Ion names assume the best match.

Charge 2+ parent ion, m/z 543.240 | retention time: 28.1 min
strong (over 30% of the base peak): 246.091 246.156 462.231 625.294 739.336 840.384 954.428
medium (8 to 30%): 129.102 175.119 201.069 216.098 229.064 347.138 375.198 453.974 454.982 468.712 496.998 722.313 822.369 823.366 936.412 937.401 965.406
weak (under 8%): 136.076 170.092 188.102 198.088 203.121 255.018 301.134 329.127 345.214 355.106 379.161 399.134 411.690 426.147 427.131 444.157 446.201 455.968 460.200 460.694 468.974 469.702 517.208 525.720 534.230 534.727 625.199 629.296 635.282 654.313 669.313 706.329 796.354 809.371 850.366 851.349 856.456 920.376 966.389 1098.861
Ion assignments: 136.076 [imm(Y)] | 175.119 [y1] | 188.102 [internal NT-28] | 198.088 [internal NT-18] | 216.098 [internal NT] | 229.064 [b2-17] | 246.091 [b2] | 246.156 [y2] | 329.127 [b3-18] | 347.138 [b3] | 375.198 [y3] | 379.161 [internal TNY] | 411.690 [y7-18^2+] | 444.157 [b4-17] | 462.231 [y4] | 468.712 [y8-18^2+] | 534.230 [prec-18^2+] | 534.727 [prec-17^2+] | 625.294 [y5] | 722.313 [y6-17] | 739.336 [y6] | 822.369 [y7-18] | 840.384 [y7] | 936.412 [y8-18] | 937.401 [y8-17] | 954.428 [y8]
Best match: MNTNYSEAR 99%
Modified residues: none; Backbone bonds with an ion: 8 of 8; Organism: Homo sapiens

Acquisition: The sample was prepared from Homo sapiens. Fragmentation technique: HCD.